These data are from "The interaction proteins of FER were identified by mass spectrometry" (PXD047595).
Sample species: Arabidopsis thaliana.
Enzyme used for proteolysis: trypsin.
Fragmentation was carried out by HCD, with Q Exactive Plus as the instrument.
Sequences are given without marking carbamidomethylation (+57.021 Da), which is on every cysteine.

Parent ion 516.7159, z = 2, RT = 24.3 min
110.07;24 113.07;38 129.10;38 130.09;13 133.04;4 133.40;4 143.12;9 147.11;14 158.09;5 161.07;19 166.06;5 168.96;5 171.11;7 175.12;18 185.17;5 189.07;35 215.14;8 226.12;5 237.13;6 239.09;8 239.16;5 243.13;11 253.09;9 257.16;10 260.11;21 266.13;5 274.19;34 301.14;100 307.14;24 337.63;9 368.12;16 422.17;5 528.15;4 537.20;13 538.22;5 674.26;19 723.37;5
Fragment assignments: y1+ +K 147.11; y2+ +C 307.14; y3+ +D 422.17; y4+ +D 537.20; y5+ +H 674.26; y5++ 337.63; b2+ +GM 189.07; b3+ +A 260.11; y1-H2O+ 129.10; y1-NH3+ 130.09; a2+ 161.07; int. HDD 368.12; int. HDDC 528.15; imm. H 110.07; imm. C(cam) 133.04
Call: GMAVHDDCK
Confidence: firm, 99%
Formula: C40H65N13O15S2
Backbone bonds with an ion: 7 of 8
Precursor neutral mass: 1031.417 Da
Peptide ends: one end was not made by the enzyme
Stretches of unproven order: G1-M2